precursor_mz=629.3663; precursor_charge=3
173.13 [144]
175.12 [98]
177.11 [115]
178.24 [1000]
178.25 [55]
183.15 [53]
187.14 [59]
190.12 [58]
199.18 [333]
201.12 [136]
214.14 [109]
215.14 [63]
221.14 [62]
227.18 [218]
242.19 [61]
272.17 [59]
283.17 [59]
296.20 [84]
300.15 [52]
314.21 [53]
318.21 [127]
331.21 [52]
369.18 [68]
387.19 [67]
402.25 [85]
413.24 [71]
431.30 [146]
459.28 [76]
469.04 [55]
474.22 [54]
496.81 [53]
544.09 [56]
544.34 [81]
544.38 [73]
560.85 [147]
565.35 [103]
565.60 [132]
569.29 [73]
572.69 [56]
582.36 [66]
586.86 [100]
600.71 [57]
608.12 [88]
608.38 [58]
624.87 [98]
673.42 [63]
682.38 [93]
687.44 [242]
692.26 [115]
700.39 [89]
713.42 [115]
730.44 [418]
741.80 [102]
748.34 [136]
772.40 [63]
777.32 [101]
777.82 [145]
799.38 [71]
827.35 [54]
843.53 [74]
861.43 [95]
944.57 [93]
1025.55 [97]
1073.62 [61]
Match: ILSISADIETIGEILK(carb)K
Conf.: good, 90%
Calculated monoisotopic mass: 1885.0772 Da; Mass error: -0.1 ppm; Bonds covered: 11 of 16; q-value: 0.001; Protein match: Heterogeneous nuclear ribonucleoprotein K (HNRNPK, P61978); Species: Homo sapiens
Identified fragments: 730.44 (y6), 199.18 (a2), 227.18 (b2), 431.30 (y3), 318.21 (y2), 713.42 (y6-NH3), 1025.55 (b10-H2O), 682.38 (b7-H2O), 944.57 (y8), 700.39 (b7), 296.20 (b3-H2O), 843.53 (y7), 544.38 (y4), 413.24 (internal-IGEI), 387.19 (internal-ISAD), 673.42 (y5), 1073.62 (y9), 314.21 (b3), 300.15 (internal-ADI)

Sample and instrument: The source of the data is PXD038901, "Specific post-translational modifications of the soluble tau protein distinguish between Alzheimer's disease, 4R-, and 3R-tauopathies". Material from Homo sapiens was analysed. Conditions of this sample: material: post mortem brain cortex. Protein digestion was performed with trypsin. Spectra were acquired by HCD fragmentation; the instrument was Orbitrap Fusion Lumos.